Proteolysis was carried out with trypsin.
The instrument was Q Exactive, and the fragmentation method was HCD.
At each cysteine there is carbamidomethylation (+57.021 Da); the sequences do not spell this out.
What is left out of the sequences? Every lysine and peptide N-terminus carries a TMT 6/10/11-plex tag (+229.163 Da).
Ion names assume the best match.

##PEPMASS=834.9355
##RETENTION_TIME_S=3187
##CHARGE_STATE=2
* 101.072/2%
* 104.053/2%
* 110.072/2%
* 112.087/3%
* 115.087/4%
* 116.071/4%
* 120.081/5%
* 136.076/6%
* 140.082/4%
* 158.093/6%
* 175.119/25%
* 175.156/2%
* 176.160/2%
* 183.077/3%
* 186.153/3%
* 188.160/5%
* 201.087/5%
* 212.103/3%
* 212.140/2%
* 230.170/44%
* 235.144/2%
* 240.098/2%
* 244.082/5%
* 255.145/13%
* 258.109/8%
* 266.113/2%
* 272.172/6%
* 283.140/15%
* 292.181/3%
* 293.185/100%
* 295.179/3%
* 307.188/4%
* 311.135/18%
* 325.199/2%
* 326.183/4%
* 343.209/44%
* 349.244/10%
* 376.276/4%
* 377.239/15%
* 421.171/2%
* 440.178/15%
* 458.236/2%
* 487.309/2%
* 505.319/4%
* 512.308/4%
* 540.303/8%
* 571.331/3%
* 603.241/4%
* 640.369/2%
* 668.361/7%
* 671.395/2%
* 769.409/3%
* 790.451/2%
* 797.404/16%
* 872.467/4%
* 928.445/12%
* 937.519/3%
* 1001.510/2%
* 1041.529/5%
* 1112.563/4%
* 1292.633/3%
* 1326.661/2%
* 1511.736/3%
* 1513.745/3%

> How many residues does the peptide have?
Length: 12 residues.

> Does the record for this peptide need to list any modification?
No modification to report.

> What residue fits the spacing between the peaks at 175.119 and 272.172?
Gap: 97.053 | Match: proline (P) | Residue mass: 97.053

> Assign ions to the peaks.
{"Imm-Q": 101.072, "Imm-M": 104.053, "Imm-R-NH3": 112.087, "Imm-F": 120.081, "Imm-Y": 136.076, "y1-NH3": 158.093, "y1": 175.119, "tag ion": 230.170, "int. QE-H2O": 240.098, "y2-NH3": 255.145, "int. QE": 258.109, "y2": 272.172, "y3-H2O": 325.199, "y3-NH3": 326.183, "y3": 343.209, "a1": 349.244, "b1": 377.239, "int. YQE": 421.171, "y4": 458.236, "a2": 512.308, "b2": 540.303, "a3": 640.369, "b3": 668.361, "a4": 769.409, "b4": 797.404, "y8": 872.467, "b5": 928.445, "y9": 1001.510, "b6": 1041.529, "b7": 1112.563, "y11": 1292.633, "b9": 1326.661}

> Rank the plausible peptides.
1. FYQEMLAVDAPR (99%)